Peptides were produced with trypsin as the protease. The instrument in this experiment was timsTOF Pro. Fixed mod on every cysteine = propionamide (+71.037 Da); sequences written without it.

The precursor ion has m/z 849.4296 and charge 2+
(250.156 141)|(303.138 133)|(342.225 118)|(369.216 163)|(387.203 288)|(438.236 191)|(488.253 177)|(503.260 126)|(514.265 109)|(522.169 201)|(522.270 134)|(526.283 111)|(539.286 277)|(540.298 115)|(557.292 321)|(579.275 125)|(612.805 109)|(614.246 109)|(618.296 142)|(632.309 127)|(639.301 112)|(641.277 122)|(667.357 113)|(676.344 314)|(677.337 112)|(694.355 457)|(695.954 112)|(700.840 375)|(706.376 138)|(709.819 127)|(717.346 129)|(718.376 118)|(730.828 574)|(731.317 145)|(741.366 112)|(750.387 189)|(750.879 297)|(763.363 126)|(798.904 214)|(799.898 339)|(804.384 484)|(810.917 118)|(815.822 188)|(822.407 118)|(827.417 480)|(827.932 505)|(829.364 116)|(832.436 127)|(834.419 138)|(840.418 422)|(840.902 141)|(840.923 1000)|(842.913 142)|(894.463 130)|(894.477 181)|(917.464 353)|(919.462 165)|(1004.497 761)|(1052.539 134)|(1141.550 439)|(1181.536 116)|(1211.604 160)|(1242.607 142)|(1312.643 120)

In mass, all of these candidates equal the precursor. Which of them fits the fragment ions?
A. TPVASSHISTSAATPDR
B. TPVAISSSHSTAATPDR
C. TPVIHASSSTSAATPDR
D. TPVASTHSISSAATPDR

Option D.

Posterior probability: 0.99
Annotated peaks: 387.203 [y3] | 488.253 [y4] | 717.346 [y7] | 804.384 [y8] | 917.464 [y9] | 1004.497 [y10] | 1141.550 [y11] | 1242.607 [y12] | 700.840 [y14^2] | 750.387 [y15^2] | 798.904 [y16^2] | 369.216 [b4] | 557.292 [b6] | 694.355 [b7] | 894.463 [b9] | 612.805 [y12-H2O^2] | 741.366 [y15-H2O^2] | 438.236 [b5-H2O] | 539.286 [b6-H2O] | 676.344 [b7-H2O] | 763.363 [b8-H2O] | 840.418 [p-H2O^2] | 840.923 [p-NH3^2]